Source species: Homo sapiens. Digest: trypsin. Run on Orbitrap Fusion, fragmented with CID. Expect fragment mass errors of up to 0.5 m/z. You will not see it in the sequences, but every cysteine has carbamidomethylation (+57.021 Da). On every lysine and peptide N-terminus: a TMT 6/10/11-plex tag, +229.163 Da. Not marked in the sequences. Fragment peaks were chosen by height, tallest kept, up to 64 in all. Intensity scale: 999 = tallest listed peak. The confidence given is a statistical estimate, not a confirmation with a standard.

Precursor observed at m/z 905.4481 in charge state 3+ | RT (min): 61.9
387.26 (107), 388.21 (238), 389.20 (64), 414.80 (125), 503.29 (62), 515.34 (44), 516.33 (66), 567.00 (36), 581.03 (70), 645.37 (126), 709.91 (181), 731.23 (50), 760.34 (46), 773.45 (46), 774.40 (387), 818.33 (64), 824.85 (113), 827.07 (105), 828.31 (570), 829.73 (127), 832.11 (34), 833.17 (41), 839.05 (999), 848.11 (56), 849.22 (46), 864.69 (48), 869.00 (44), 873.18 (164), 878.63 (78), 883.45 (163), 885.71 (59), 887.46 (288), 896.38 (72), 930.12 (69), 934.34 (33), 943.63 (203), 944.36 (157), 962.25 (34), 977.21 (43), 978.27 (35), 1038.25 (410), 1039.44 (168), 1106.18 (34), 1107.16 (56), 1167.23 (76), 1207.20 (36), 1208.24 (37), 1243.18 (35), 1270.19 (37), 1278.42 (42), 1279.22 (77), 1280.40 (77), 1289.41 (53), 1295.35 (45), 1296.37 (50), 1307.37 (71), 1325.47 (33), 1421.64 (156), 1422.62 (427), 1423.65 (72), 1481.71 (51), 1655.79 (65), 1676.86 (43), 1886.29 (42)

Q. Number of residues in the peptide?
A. 19 residues.

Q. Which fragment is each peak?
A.
y6 731.23
y7 828.31
y7++ 414.80
y9 1038.25
y10 1167.23
y11 1296.37
y18++ 1207.20
b3 773.45
b3++ 387.26
b7 1289.41
b7++ 645.37
b8++ 709.91
b9++ 774.40
b10++ 839.05
b11++ 887.46
b12++ 943.63
y11-H2O 1278.42
y14-H2O++ 833.17
y16-H2O++ 962.25
b10-H2O++ 829.73
y9 isotope 1039.44

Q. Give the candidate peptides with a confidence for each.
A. AKDEEEEEEEPLPPCEAVR [0.99]

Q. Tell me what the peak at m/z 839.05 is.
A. m/z 839.05, ion b10++, the first 10 residues (AKDEEEEEEE), charge 2+.

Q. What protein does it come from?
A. RUN domain-containing protein 1 (RUNDC1, Q96C34), residues 21 to 39.

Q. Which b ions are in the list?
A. b3, b7, b8, b9, b10, b11 and b12.

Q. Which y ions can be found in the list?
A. y6, y7, y9, y10, y11 and y18.